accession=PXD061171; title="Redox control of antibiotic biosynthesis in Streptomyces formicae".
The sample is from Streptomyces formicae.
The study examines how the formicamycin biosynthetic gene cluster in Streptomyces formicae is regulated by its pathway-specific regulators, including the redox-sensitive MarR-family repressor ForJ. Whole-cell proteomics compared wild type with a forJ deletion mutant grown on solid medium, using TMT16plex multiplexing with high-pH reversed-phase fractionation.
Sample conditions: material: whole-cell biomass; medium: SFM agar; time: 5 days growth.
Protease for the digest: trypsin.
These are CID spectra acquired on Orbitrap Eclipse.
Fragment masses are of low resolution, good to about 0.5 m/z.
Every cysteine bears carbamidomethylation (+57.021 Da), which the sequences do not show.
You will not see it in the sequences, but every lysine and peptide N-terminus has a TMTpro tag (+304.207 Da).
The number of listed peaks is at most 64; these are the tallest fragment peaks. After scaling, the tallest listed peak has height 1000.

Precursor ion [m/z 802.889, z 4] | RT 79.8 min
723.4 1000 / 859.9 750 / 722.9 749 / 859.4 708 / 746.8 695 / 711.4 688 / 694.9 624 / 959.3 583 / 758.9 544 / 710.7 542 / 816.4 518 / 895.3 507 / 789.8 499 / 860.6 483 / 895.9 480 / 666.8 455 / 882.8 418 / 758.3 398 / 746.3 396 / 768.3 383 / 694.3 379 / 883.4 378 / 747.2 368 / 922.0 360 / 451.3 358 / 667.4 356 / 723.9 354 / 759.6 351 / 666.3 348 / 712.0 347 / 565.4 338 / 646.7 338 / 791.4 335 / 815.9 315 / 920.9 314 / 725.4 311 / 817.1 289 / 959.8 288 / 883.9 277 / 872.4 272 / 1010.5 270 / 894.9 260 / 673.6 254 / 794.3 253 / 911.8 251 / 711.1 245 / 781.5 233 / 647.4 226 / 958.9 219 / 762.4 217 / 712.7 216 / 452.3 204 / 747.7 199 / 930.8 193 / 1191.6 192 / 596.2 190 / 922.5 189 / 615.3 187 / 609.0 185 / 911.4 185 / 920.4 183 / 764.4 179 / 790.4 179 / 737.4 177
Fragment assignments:
  451.3 y1
  615.3 b2
  673.6 y19(3+)
  758.9 y13(2+)
  762.4 b3
  789.8 b13(2+)
  791.4 y5
  815.9 y14(2+)
  859.4 y15(2+)
  882.8 b15(2+)
  895.3 y16(2+)
  911.8 b16(2+)
  930.8 y17(2+)
  959.3 y18(2+)
  1191.6 b8
Peptide candidates:
1. FYFGEGDATGAASDAGN[+0.9840]GDGDHLGGLK [0.70]